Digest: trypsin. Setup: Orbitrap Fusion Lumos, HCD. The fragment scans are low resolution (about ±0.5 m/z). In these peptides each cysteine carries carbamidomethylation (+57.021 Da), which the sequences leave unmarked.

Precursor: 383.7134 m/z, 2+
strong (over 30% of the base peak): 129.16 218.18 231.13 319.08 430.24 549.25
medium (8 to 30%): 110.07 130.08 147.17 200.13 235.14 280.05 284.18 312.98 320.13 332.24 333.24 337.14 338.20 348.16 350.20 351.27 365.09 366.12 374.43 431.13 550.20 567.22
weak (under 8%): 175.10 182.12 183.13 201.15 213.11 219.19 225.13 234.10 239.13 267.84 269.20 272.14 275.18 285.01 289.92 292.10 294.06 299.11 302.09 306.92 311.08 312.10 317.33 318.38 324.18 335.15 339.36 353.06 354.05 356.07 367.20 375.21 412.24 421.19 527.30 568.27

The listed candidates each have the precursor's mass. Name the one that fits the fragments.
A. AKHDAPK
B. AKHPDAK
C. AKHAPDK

AKHPDAK, option B.

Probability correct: 99%
Peak labels: 110.07 = imm. H; 129.16 = y1-H2O; 147.17 = y1; 182.12 = b2-H2O; 183.13 = b2-NH3; 200.13 = b2; 218.18 = y2; 284.18 = y5^2; 337.14 = b3; 348.16 = y6^2; 412.24 = y4-H2O; 430.24 = y4; 431.13 = y4 M+1; 549.25 = b5; 550.20 = b5 M+1; 567.22 = y5; 568.27 = y5 M+1